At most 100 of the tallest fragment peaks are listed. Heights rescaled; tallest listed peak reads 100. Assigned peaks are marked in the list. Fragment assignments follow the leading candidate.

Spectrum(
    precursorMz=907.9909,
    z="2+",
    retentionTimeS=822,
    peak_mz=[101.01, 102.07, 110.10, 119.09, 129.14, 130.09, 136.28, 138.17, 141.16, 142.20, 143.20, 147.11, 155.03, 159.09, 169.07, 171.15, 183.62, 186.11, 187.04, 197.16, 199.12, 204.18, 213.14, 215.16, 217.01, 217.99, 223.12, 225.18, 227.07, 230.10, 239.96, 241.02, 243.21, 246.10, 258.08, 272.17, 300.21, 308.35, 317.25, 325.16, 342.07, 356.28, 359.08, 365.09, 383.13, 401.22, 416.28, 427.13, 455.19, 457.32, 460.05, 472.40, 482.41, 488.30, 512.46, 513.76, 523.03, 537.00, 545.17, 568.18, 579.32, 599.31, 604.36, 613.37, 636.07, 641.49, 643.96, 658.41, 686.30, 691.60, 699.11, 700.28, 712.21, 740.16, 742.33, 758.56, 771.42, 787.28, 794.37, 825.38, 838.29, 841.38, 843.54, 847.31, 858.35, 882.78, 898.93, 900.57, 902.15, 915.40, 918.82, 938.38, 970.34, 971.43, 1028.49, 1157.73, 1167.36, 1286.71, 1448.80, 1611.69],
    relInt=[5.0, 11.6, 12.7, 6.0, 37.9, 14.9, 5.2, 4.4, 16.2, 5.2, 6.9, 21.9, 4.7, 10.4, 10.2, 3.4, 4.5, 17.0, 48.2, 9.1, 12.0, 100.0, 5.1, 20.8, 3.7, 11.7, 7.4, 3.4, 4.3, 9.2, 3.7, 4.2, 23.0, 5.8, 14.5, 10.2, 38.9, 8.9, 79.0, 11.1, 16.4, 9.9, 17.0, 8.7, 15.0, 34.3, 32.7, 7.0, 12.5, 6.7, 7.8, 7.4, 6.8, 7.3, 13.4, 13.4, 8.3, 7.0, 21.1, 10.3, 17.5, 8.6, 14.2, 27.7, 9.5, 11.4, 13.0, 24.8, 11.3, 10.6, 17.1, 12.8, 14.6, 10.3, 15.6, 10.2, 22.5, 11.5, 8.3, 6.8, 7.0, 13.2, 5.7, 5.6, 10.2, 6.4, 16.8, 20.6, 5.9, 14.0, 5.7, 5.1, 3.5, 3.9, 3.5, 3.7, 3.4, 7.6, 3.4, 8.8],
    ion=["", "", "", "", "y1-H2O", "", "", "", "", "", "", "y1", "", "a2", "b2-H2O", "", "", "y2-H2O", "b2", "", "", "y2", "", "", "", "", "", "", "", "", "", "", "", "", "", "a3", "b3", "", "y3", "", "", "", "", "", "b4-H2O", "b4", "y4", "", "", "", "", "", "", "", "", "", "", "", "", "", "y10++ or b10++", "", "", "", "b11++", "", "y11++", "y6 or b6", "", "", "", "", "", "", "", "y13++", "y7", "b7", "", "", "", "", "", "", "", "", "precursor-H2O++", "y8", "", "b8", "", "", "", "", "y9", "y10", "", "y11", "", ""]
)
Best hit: GELTQEEKELLEVIGK (confidence 99%)
Modified residues: none | Calculated mass: 1813.9673 Da | Mass error: -0.0 ppm | Intensity explained: 48%

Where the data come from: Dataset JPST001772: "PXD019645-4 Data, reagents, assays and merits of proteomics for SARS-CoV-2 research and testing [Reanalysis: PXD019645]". Cleavage enzyme: trypsin. Note that the instrument was Orbitrap Fusion Lumos. The fragment scans are low resolution (about ±0.5 m/z).